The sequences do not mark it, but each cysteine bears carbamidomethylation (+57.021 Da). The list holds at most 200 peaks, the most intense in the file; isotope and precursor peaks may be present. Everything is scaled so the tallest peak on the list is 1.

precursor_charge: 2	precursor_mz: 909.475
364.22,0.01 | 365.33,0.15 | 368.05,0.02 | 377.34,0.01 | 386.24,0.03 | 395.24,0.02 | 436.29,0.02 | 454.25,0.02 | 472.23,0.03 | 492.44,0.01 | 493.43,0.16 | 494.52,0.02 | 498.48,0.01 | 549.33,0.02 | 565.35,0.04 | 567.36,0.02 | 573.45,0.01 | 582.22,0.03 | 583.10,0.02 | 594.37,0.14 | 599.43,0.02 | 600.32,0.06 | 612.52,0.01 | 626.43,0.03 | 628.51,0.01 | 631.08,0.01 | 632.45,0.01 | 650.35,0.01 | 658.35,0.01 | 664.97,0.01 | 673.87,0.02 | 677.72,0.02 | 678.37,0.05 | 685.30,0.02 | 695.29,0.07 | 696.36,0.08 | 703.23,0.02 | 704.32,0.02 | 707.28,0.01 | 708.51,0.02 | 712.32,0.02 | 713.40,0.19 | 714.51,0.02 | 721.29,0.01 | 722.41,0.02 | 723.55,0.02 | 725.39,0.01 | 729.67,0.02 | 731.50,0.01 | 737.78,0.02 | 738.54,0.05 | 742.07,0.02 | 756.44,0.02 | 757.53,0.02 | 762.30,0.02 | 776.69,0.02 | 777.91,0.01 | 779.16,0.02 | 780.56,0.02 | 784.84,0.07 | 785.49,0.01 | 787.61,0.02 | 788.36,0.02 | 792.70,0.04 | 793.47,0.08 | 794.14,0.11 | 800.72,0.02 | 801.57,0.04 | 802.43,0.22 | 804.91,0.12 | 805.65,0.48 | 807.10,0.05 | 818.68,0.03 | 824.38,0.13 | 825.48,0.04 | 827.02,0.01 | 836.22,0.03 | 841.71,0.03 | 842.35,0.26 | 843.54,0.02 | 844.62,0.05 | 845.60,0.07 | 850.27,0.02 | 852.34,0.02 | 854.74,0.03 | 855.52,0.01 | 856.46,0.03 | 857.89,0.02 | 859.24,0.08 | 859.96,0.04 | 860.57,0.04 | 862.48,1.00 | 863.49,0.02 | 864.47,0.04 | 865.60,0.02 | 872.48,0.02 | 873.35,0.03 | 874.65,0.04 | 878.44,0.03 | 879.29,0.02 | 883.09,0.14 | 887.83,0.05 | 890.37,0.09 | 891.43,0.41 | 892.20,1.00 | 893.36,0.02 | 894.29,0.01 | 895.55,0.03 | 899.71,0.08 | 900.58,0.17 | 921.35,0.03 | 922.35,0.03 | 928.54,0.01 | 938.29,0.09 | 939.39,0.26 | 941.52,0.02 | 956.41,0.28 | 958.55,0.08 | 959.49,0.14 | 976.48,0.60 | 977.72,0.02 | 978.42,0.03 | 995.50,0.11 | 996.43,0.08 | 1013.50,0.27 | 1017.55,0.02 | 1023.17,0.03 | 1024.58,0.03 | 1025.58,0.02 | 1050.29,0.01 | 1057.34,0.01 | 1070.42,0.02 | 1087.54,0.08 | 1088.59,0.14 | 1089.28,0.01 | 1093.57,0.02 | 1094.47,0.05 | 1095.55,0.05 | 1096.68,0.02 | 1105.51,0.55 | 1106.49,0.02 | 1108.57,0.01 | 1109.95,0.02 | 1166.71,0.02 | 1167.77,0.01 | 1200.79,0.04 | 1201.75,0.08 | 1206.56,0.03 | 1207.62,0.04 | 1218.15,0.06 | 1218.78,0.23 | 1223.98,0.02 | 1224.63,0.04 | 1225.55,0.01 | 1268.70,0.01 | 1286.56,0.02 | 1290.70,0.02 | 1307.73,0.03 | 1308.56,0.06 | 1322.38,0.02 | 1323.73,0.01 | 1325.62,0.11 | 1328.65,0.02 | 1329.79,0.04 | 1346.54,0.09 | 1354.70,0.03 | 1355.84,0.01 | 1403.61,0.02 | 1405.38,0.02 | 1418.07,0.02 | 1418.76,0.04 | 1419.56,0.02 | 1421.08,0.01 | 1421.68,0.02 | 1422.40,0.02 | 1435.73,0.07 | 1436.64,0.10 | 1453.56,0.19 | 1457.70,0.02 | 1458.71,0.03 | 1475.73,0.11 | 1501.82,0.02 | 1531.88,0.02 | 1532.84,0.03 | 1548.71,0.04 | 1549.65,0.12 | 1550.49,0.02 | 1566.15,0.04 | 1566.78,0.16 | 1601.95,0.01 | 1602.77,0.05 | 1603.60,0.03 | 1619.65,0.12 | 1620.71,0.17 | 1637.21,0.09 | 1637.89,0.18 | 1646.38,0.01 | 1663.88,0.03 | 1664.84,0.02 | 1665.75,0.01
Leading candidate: TLQEQLENGPNTQLAR(+6)
ID confidence: 0.99
Modifications: a heavy SILAC label on R16
Molecular formula: C69[13C]6H126N24O28
Intensity explained: 59%
Cleavages seen: 14 of 15
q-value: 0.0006
Protein: Ribosome-binding protein 1 (Rrbp1, Q99PL5)
Protein positions: 985-1000
Protein's organism: Mus musculus
Order taken from the database: P10-N11
Labelled peaks: 365.33 is y3; 454.25 is b4-H2O; 472.23 is b4; 493.43 is y4; 494.52 is y4 isotope; 582.22 is b5-H2O; 594.37 is y5; 600.32 is b5; 695.29 is b6-H2O; 696.36 is b6-NH3; 713.40 is b6; 714.51 is b6 isotope; 793.47 is y14-H2O^2+; 802.43 is y14^2+; 805.65 is y7; 824.38 is b7-H2O; 842.35 is b7; 843.54 is b7 isotope; 859.24 is y15^2+; 862.48 is y8; 863.49 is y8 isotope; 900.58 is parent-H2O^2+; 939.39 is b8-NH3; 956.41 is b8; 958.55 is y9-H2O; 959.49 is y9-NH3; 976.48 is y9; 995.50 is b9-H2O; 1013.50 is b9; 1087.54 is y10-H2O; 1088.59 is y10-NH3; 1093.57 is b10-NH3; 1105.51 is y10; 1106.49 is y10 isotope; 1206.56 is b11-H2O; 1207.62 is b11-NH3; 1218.78 is y11; 1224.63 is b11; 1225.55 is b11 isotope; 1307.73 is b12-H2O; 1308.56 is b12-NH3; 1325.62 is b12; 1328.65 is y12-H2O; 1346.54 is y12; 1435.73 is b13-H2O; 1436.64 is b13-NH3; 1453.56 is b13; 1457.70 is y13-H2O; 1458.71 is y13-NH3; 1475.73 is y13; 1548.71 is b14-H2O; 1549.65 is b14-NH3; 1550.49 is b14-NH3 isotope; 1566.78 is b14; 1619.65 is b15-H2O; 1620.71 is b15-NH3; 1637.89 is b15

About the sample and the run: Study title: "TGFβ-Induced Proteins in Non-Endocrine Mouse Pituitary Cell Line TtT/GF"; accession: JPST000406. Source organism: Mus musculus. The sample: strain: TtT/GF; material: cultured cells; silac mix: vehicle (light) and SB431542 TGFβ receptor I inhibitor (heavy); fraction: fraction 3. The protein sample was treated with trypsin for digestion. Acquisition was done on LTQ Orbitrap. Fragments were measured at unit resolution, so match them within 0.5 m/z.